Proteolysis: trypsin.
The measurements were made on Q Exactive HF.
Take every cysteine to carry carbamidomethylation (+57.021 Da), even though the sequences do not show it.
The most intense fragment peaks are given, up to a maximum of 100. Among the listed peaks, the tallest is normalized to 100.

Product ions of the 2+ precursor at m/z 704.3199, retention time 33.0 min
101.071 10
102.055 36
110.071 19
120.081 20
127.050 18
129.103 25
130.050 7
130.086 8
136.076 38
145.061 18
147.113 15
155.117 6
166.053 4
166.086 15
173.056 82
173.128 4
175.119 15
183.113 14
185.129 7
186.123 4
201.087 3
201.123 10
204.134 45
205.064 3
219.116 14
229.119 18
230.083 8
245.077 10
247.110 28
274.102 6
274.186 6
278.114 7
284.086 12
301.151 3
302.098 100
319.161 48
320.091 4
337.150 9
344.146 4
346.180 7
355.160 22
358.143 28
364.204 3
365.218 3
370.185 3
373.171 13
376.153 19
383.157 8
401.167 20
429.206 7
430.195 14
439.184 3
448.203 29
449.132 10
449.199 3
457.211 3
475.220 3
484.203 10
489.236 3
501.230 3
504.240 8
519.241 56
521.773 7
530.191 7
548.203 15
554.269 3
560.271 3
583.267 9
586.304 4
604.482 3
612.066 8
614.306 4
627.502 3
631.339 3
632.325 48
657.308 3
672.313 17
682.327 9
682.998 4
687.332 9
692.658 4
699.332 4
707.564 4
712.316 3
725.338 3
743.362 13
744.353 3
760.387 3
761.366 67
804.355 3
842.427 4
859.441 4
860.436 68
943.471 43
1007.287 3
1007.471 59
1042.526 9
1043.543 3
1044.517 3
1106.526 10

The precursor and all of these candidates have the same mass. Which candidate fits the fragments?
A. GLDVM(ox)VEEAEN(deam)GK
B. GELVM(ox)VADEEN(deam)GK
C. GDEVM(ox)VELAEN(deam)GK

C
Totals of matched b and y ions: 5 for A, 4 for B and 14 for C.

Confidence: high
Peak identities:
ion	m/z
imm(E)	102.055
y1-H2O	129.103
y1-NH3	130.086
a2	145.061
y1	147.113
b2	173.056
internal LA	185.129
y2-H2O	186.123
internal AE	201.087
internal EV-CO	201.123
y2	204.134
internal VM(ox)-CO	219.116
internal EV	229.119
internal DE	245.077
internal VM(ox)	247.110
a3	274.102
b3-H2O	284.086
y3-H2O	301.151
b3	302.098
y3	319.161
internal DEV	344.146
internal VM(ox)V	346.180
internal EVM(ox)-H2O	358.143
a4	373.171
internal EVM(ox)	376.153
b4-H2O	383.157
b4	401.167
y4-H2O	430.195
y4	448.203
internal EVM(ox)V	475.220
b5-CH4SO	484.203
internal M(ox)VEL	489.236
y5-H2O	501.230
y9^2	504.240
y5	519.241
b5-H2O	530.191
b5	548.203
y6	632.325
b7-CH4SO	712.316
y7-H2O	743.362
y7	761.366
y8-H2O	842.427
y8	860.436
y9-CH4SO	943.471
y9	1007.471